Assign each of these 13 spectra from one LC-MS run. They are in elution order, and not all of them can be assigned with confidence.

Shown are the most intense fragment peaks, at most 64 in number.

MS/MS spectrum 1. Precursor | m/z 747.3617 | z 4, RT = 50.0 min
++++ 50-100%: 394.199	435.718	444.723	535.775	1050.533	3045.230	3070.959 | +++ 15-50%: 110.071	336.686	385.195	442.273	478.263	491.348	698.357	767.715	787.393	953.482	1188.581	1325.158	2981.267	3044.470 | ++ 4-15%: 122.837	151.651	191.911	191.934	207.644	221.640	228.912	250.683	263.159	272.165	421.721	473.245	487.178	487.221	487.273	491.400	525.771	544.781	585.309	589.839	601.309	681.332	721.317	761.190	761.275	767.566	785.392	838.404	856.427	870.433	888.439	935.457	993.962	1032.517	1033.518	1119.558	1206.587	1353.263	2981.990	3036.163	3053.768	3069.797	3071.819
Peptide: [+304.2071]-HTEDTISVASSLHSS[+79.9663]PPASPQNSPR, very likely, 95%
Fragment ions: imm H = 110.071, b1++ = 221.640, b2-H2O++ = 263.159, b2++ = 272.165, b3++ = 336.686, b4-H2O++ = 385.195, b4++ = 394.199, b5-H2O++ = 435.718, b1 = 442.273, b5++ = 444.723, y4 = 473.245, y10++ = 525.771, b7-H2O++ = 535.775, b7++ = 544.781, b8-H2O++ = 585.309, y5 = 601.309, y6-NH3 = 681.332, y6 = 698.357, y13++ = 721.317, y7 = 785.392, b4 = 787.393, y8 = 856.427, b5-H2O = 870.433, b5 = 888.439, y9 = 953.482, y10-H2O = 1032.517, y10-NH3 = 1033.518, y10 = 1050.533, y11-H3PO4 = 1119.558, y12-H3PO4 = 1206.587

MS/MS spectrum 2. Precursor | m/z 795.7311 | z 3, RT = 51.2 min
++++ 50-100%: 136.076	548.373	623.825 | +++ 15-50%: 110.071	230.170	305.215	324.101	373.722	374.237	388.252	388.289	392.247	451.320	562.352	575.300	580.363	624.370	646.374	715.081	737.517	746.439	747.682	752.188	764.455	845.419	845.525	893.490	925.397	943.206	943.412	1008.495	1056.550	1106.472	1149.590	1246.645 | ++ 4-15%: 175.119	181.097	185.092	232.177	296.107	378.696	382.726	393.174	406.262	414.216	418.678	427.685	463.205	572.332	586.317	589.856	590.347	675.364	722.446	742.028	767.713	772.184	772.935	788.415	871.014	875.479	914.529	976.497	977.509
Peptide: [+304.2071]-TPTDS[+79.9663]PGVPPSANAHHLFR, toss-up, 40%; else [+304.2071]-TPT[+79.9663]DSPGVPPSANAHHLFR, long shot, 30%; else [+304.2071]-T[+79.9663]PTDSPGVPPSANAHHLFR, long shot, 10%; else [+304.2071]-TPT[+79.9663]DSGPVPPSANAHHLFR, long shot, 5%
Fragment ions (top candidate): imm H = 110.071, y1 = 175.119, intact tag = 305.215, b1 = 406.262, y4 = 572.332, y10++ = 575.300, y11++ = 623.825, b5-H3PO4 = 788.415, y10 = 1149.590, y11 = 1246.645

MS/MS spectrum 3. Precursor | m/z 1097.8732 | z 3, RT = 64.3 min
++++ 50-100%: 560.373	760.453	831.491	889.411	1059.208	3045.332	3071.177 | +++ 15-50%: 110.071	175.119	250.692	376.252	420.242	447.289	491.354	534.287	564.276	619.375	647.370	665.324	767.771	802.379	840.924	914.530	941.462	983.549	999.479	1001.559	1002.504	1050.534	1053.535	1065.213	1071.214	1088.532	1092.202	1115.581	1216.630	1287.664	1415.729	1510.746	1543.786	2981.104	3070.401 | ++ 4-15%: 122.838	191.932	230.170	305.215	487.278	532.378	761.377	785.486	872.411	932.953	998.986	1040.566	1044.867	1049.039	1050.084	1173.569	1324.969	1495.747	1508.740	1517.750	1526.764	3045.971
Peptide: [+304.2071]-DNIIATS[+79.9663]PVDSNHQQATLLSHTSSSQR, likely, 75%; else [+304.2071]-DNIIAT[+79.9663]SPVDSNHQQATLLSHTSSSQR, long shot, 20%
Fragment ions (top candidate): imm H = 110.071, y1 = 175.119, intact tag = 305.215, b1 = 420.242, b2 = 534.287, y5 = 564.276, a3 = 619.375, b3 = 647.370, y6 = 665.324, b4 = 760.453, y7 = 802.379, b5 = 831.491, y15++ = 840.924, y8 = 889.411, b6-H2O = 914.530, y17-NH3++ = 932.953, y17++ = 941.462, y18++ = 998.986, y18++ M+1 = 999.479, b7-H3PO4 = 1001.559, y9 = 1002.504, precursor-H3PO4+++ = 1065.213, y20-NH3++ = 1088.532, precursor-NH3+++ = 1092.202, y10 = 1115.581, y11 = 1216.630, y12 = 1287.664, y13 = 1415.729, y14-NH3 = 1526.764, y14 = 1543.786

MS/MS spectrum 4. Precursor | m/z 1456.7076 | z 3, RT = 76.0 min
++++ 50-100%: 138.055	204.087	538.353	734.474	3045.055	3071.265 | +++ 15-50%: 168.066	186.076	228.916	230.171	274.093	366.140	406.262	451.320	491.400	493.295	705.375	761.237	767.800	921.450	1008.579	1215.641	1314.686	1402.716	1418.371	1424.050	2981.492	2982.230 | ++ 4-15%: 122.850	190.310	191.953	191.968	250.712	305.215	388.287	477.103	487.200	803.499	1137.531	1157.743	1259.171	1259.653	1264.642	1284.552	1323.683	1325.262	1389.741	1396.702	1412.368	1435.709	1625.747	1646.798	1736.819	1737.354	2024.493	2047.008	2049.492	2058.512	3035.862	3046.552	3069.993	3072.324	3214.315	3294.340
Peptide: [+304.2071]-TSPDTDSEM[+15.9949]LIDQSPSDDK[+304.2071]GHTEENLS[+79.9663]PVSK[+304.2071], near certain, 98%
Fragment ions: intact tag = 305.215, b1 = 406.262, y1 = 451.320, b2 = 493.295, y2 = 538.353, b4 = 705.375, y4 = 734.474, y5-H3PO4 = 803.499, b6 = 921.450, y13-H3PO4++ = 1008.579, b8 = 1137.531, y17-H3PO4++ = 1215.641, y18-H3PO4++ = 1259.171, y17++ = 1264.642, b9 = 1284.552, y10-H3PO4 = 1389.741, precursor-H3PO4+++ = 1424.050, b12 = 1625.747

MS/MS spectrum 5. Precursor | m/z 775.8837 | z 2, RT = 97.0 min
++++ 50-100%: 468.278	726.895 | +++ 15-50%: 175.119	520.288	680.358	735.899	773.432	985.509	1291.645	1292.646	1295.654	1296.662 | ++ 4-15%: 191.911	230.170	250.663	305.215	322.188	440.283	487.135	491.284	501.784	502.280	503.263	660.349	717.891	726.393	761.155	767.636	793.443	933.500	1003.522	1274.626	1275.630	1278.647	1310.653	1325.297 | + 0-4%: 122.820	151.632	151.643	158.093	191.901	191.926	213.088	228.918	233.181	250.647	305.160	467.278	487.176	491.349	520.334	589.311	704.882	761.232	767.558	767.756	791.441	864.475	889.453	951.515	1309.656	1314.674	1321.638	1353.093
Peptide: [+304.2071]-YPDIAS[+79.9663]PTFR, near certain, 99%
Fragment ions: y1-NH3 = 158.093, y1 = 175.119, internal PD = 213.088, y2-NH3 = 305.160, intact tag = 305.215, y2 = 322.188, a1 = 440.283, b1 = 468.278, y4-H2O = 502.280, y4-NH3 = 503.263, y4 = 520.288, y5-H3PO4 = 589.311, y6-H3PO4 = 660.349, b3 = 680.358, precursor-H3PO4++ = 726.895, y7-H3PO4 = 773.432, b4 = 793.443, b5 = 864.475, b6-H3PO4 = 933.500, y9-H3PO4 = 985.509

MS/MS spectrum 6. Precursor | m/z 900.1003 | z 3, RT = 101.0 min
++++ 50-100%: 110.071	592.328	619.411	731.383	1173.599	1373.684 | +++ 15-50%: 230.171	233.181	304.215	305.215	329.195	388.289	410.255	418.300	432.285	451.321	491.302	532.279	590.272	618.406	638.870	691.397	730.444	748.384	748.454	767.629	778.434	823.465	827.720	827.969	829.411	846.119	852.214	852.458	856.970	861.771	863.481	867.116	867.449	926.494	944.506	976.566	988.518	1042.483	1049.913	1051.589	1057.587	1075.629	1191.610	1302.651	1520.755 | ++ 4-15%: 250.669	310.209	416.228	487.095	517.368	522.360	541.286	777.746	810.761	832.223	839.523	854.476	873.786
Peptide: [+304.2071]-TANSS[+79.9663]PVHFAEGQSGLPAFSPGR, toss-up, 45%; else [+304.2071]-TANS[+79.9663]SPVHFAEGQSGLPAFSPGR, toss-up, 40%; else [+304.2071]-T[+79.9663]ANSSPVHFAEGQSGLPAFSPGR, long shot, 5%
Fragment ions (top candidate): imm H = 110.071, intact tag = 305.215, y3 = 329.195, y4 = 416.228, y7 = 731.383, y16++ = 829.411, precursor-H3PO4+++ = 867.449, y10 = 988.518, y12 = 1173.599, y13 = 1302.651, y14 = 1373.684, y15 = 1520.755

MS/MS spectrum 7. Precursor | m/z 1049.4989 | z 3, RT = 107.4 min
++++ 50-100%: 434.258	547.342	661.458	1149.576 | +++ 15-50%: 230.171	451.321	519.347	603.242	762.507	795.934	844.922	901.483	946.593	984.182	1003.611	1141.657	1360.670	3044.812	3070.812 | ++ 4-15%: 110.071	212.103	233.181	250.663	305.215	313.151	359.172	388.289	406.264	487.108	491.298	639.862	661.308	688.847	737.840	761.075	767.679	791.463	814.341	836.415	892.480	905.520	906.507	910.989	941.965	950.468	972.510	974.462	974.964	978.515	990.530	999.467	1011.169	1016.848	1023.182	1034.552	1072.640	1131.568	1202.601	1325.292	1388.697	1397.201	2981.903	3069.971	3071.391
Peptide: [+304.2071]-EIPFNEDPNPNTHS[+79.9663]S[+79.9663]GPSTPLK[+304.2071], near certain, 98%
Fragment ions: imm H = 110.071, internal PN = 212.103, intact tag = 305.215, internal PNT = 313.151, internal PFN = 359.172, a1 = 406.264, b1 = 434.258, y1 = 451.321, a2 = 519.347, b2 = 547.342, internal PFNED = 603.242, internal PNPNTH = 661.308, y3 = 661.458, y10-H3PO4++ = 688.847, y10++ = 737.840, y4 = 762.507, b4 = 791.463, y13-H3PO4++ = 844.922, y6 = 946.593, y15-H3PO4++ = 950.468, y15++ = 999.467, y7 = 1003.611, precursor-H3PO4+++ = 1016.848, b6 = 1034.552, y8-H3PO4 = 1072.640, b7-H2O = 1131.568, b7 = 1149.576, b9 = 1360.670

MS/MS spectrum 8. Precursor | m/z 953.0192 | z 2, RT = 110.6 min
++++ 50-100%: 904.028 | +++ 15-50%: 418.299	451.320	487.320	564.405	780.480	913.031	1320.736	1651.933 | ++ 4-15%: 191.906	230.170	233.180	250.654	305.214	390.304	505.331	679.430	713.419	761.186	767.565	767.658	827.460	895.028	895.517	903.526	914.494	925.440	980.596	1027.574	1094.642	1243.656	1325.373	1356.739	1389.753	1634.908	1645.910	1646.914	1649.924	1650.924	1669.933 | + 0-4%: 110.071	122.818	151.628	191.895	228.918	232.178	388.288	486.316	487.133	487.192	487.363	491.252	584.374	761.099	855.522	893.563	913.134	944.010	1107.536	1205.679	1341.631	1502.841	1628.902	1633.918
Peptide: [+304.2071]-LS[+79.9663]PENSITDLK[+304.2071], near certain, 99%
Fragment ions: intact tag = 305.214, a1 = 390.304, b1 = 418.299, y1 = 451.320, b2-H3PO4 = 487.320, y2 = 564.405, b3-H3PO4 = 584.374, y3 = 679.430, b4-H3PO4 = 713.419, y4 = 780.480, b5-H3PO4 = 827.460, y5 = 893.563, precursor-H3PO4++ = 904.028, b6-H3PO4 = 914.494, b5 = 925.440, precursor-H2O++ = 944.010, y6 = 980.596, b7-H3PO4 = 1027.574, y7 = 1094.642, b7-H2O = 1107.536, y8-H2O = 1205.679, b9-H3PO4 = 1243.656, y9 = 1320.736, b9 = 1341.631, b10-H3PO4 = 1356.739, y10-H3PO4 = 1389.753

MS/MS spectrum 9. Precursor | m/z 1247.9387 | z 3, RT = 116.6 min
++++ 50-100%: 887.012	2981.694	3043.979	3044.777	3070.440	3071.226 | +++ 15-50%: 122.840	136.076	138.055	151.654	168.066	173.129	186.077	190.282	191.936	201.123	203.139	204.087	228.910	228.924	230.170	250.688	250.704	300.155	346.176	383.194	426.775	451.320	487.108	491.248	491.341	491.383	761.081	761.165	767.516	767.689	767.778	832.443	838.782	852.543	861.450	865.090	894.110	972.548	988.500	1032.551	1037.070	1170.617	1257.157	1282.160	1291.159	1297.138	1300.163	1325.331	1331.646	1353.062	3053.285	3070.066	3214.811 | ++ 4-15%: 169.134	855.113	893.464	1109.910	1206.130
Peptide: [+304.2071]-K[+304.2071]DK[+304.2071]EETEGNESSEATS[+79.9663]PVNAIYS[+79.9663]LA, long shot, 25%; else [+304.2071]-K[+304.2071]DK[+304.2071]EETEGNESS[+79.9663]EATS[+79.9663]PVNAIYSLA, long shot, 15%; else [+304.2071]-K[+304.2071]DK[+304.2071]EETEGNES[+79.9663]SEATS[+79.9663]PVNAIYSLA, long shot, 15%; else [+304.2071]-K[+304.2071]DK[+304.2071]EETEGNESSEAT[+79.9663]S[+79.9663]PVNAIYSLA, long shot, 10%
Fragment ions (top candidate): imm Y = 136.076, y2 = 203.139, b2++ = 426.775, b2 = 852.543, b7++ = 887.012, b9++ = 972.548, b10++ = 1037.070

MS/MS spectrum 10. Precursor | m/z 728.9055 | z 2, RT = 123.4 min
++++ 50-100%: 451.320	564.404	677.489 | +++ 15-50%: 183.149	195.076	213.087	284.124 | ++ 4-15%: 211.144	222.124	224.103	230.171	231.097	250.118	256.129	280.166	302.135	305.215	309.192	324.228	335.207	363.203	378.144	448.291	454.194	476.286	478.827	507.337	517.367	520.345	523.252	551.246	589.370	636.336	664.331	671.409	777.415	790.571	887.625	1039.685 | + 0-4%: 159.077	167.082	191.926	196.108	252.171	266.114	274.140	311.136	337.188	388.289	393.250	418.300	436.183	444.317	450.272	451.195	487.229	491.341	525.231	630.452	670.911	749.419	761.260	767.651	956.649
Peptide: [+42.0106]-TSATS[+79.9663]PIILK[+304.2071], near certain, 98%
Fragment ions: internal SA = 159.077, internal PI-CO = 183.149, internal PI = 211.144, b2-H2O = 213.087, b2 = 231.097, a3 = 274.140, b3-H2O = 284.124, b3 = 302.135, intact tag = 305.215, internal PII = 324.228, internal S[+79.9663]PI = 378.144, y5++ = 444.317, y1 = 451.320, y6-H3PO4++ = 478.827, y2 = 564.404, y3 = 677.489, y4 = 790.571, y5 = 887.625, y6-H3PO4 = 956.649

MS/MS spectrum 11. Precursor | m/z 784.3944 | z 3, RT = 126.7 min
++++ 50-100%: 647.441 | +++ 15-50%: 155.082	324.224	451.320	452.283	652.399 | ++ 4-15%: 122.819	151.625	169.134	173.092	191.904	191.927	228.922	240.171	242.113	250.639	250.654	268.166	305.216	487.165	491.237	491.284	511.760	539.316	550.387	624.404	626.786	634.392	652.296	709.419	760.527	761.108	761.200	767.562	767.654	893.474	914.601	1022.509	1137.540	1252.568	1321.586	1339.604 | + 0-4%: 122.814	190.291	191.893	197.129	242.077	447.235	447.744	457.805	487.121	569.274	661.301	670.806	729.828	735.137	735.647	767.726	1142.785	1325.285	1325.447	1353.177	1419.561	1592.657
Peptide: [+304.2071]-FSIGS[+79.9663]DEDDSPGLPVK[+304.2071], near certain, 99%
Fragment ions: internal PG = 155.082, internal PV-CO = 169.134, internal PV = 197.129, internal SPG = 242.113, internal PGL = 268.166, intact tag = 305.216, y3++ = 324.224, y1 = 451.320, b1 = 452.283, y6++ = 457.805, b2 = 539.316, y2 = 550.387, a3 = 624.404, b3-H2O = 634.392, y3 = 647.441, b3 = 652.399, b4 = 709.419, y4 = 760.527, b6-H3PO4 = 893.474, y6 = 914.601, b7-H3PO4 = 1022.509, b8-H3PO4 = 1137.540, b9-H3PO4 = 1252.568, b10-H3PO4 = 1339.604, b10-H2O = 1419.561

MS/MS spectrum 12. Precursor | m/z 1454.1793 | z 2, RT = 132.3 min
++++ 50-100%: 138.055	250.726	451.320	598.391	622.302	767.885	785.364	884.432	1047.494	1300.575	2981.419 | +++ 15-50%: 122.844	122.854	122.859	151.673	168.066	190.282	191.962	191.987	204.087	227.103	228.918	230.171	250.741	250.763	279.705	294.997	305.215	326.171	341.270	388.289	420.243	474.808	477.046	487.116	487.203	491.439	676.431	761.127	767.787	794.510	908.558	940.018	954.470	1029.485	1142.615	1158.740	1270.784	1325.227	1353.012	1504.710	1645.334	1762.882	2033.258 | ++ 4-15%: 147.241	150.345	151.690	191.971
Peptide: [+304.2071]-DSDYVYPSLES[+79.9663]DEDNPVFK[+304.2071], toss-up, 55%; else [+304.2071]-DSDYVYPS[+79.9663]LESDEDNPVFK[+304.2071], toss-up, 45%
Fragment ions (top candidate): intact tag = 305.215, b1 = 420.243, y1 = 451.320, y2 = 598.391, b3 = 622.302, b4 = 785.364, y4 = 794.510, b5 = 884.432, y5 = 908.558, b6-H2O = 1029.485, b6 = 1047.494, y13-H3PO4 = 1762.882

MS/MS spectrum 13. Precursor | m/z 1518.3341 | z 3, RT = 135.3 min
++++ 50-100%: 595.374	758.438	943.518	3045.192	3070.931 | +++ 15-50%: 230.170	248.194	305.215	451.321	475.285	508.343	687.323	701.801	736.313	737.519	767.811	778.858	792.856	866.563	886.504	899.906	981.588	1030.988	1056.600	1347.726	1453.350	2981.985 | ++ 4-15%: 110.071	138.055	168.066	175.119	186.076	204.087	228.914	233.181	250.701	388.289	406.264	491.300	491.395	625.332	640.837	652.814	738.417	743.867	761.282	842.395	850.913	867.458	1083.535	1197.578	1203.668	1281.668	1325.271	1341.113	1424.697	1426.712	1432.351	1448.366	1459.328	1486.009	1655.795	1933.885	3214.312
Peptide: [+304.2071]-TS[+79.9663]PLTS[+79.9663]PTNC[+57.0215]SHGGLSPSM[+15.9949]LDYDTENLNSEEIYSSLR, long shot, 35%; else [+304.2071]-TS[+79.9663]PLTSPTNC[+57.0215]SHGGLS[+79.9663]PSM[+15.9949]LDYDTENLNSEEIYSSLR, long shot, 10%; else [+304.2071]-TS[+79.9663]PLT[+79.9663]SPTNC[+57.0215]SHGGLSPSM[+15.9949]LDYDTENLNSEEIYSSLR, long shot, 10%; else [+304.2071]-TSPLTS[+79.9663]PTNC[+57.0215]SHGGLS[+79.9663]PSM[+15.9949]LDYDTENLNSEEIYSSLR, long shot, 5%
Fragment ions (top candidate): imm H = 110.071, y1 = 175.119, intact tag = 305.215, b1 = 406.264, b2-H3PO4 = 475.285, y5 = 625.332, y6 = 738.417, y7 = 867.458, y9 = 1083.535, y10 = 1197.578, y12 = 1424.697

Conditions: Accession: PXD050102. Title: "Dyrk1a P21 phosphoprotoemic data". Organism(s): Mus musculus. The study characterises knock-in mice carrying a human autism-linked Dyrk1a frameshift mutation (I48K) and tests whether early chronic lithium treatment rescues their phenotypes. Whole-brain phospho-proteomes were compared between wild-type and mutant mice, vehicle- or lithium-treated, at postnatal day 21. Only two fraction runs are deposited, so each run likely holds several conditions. Sample details: material: whole brain; time: postnatal day 21; extract: phosphopeptide immunoaffinity enrichment. Proteins were cut into peptides with trypsin. Peptides were fragmented with HCD and the spectra were recorded on Orbitrap Fusion.